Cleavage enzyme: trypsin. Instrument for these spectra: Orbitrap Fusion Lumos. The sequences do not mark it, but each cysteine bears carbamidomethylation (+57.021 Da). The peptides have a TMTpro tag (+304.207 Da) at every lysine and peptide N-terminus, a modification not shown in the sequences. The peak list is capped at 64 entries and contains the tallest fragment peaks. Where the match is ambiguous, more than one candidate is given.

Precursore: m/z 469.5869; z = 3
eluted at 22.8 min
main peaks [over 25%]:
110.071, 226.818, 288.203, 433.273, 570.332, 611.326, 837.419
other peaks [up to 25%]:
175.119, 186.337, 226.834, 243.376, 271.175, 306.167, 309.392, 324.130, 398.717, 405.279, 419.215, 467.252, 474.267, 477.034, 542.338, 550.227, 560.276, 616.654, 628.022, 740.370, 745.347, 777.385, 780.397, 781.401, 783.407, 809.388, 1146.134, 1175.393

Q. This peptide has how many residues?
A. It contains 9 residues.

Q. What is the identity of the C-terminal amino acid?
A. Arginine, symbol R.

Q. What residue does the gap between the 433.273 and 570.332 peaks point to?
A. The match is histidine (H): gap 137.059, residue mass 137.059.

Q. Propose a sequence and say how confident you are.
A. QHPEHADLR (99%)

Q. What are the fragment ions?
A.
- y2, 288.203
- b1, 433.273
- Imm-H, 110.071
- b2, 570.332
- y7, 837.419
- y5, 611.326
- a2, 542.338
- y6, 740.370
- y1, 175.119
- y5(2+), 306.167
- b7(2+), 560.276
- int HAD, 324.130
- y7(2+), 419.215
- b4(2+), 398.717
- int PEHAD, 550.227
- a1, 405.279
- y4, 474.267
- y2-NH3, 271.175
- b5(2+), 467.252

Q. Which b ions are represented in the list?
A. b1, b2, b4, b5 and b7.

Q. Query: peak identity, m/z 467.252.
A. That peak, m/z 467.252, is b5(2+): the first 5 residues (QHPEH), charge 2+.